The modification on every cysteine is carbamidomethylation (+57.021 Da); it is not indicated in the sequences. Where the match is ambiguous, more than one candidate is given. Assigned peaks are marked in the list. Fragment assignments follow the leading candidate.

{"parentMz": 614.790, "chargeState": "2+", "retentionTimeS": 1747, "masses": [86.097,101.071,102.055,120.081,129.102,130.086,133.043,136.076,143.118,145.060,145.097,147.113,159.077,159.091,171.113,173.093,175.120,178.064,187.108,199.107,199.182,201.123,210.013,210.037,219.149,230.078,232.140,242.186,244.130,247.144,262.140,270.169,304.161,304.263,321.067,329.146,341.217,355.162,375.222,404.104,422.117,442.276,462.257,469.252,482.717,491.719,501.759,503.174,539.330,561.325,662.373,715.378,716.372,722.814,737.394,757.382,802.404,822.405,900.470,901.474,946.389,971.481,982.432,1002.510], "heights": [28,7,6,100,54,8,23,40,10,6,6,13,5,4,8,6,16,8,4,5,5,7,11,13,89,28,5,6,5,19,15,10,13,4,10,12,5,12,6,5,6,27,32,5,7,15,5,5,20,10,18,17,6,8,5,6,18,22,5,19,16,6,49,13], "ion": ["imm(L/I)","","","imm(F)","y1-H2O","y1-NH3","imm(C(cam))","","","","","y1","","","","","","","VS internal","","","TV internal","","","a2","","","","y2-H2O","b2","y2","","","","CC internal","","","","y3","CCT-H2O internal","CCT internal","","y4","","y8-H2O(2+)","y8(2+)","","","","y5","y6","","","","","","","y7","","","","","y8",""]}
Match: FVCCTVSLDK, probability 99%
Modified residues: only the fixed ones
Formula: C52H85N13O17S2
Intensity explained: 56%
Bond coverage: 8 of 9
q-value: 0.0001
Species: Toxoplasma gondii
Residues whose order the peaks leave open: F1-V2

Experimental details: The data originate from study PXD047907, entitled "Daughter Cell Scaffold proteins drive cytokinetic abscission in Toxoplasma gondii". Sample from Toxoplasma gondii GT1. Sample details: material: tachyzoites. The proteins underwent trypsin digestion. Tandem mass spectra were obtained on Q Exactive.